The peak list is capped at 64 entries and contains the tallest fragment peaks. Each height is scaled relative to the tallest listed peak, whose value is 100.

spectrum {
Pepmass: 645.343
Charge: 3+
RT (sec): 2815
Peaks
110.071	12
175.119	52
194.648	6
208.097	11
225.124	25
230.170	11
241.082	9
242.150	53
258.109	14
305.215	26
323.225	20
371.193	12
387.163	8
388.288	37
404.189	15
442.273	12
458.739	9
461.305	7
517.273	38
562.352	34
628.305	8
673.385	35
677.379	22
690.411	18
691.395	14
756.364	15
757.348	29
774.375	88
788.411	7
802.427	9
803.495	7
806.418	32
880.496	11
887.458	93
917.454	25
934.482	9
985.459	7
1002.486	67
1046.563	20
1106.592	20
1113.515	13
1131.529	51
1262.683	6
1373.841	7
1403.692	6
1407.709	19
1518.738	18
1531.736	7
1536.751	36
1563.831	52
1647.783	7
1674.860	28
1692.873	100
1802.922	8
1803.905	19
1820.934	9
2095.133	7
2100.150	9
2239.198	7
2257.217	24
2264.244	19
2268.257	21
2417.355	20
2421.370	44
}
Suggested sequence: LQEK[+304.2071]EDLQELNDR
Conf.: 99%
Lower-ranked matches: -
Chemical formula: C75[13C]7H137N21[15N]2O30 | Intensity explained: 67% | Backbone bonds with an ion: 10 of 12 | Source protein: Prelamin-A/C (Lmna, P48679) | Protein positions: 29-41 | Species: Rattus norvegicus | Observed mass: 1933.007 Da | Order taken from the database: Q8-E9, N11-D12
Annotation:
y1 175.119
b2-17 225.124
b2 242.150
QE internal 258.109
cleaved tag 305.215
b3 371.193
y3-17 387.163
y3 404.189
y4 517.273
EK[+304.2071] internal 562.352
y5-18 628.305
EK[+304.2071]E-18 internal 673.385
K[+304.2071]ED internal 677.379
QEK[+304.2071] internal 690.411
EK[+304.2071]E internal 691.395
y6-18 756.364
y6-17 757.348
y6 774.375
b4 803.495
EK[+304.2071]ED internal 806.418
y7 887.458
y8-17 985.459
y8 1002.486
y9-18 1113.515
y9 1131.529
y10 1563.831
y11-18 1674.860
y11 1692.873
y12-18 1802.922
y12-17 1803.905
y12 1820.934

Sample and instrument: This one is from Rattus norvegicus. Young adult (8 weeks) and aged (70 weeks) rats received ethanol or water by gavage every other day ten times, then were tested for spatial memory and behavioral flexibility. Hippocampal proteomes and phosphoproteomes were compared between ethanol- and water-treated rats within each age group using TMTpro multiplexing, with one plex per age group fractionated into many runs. Conditions of this sample: material: hippocampus; time: young adult (8 weeks old at start); tmt mix: ethanol gavage and water gavage rats; fraction: 3. enzyme=trypsin. The data come from Q Exactive HF.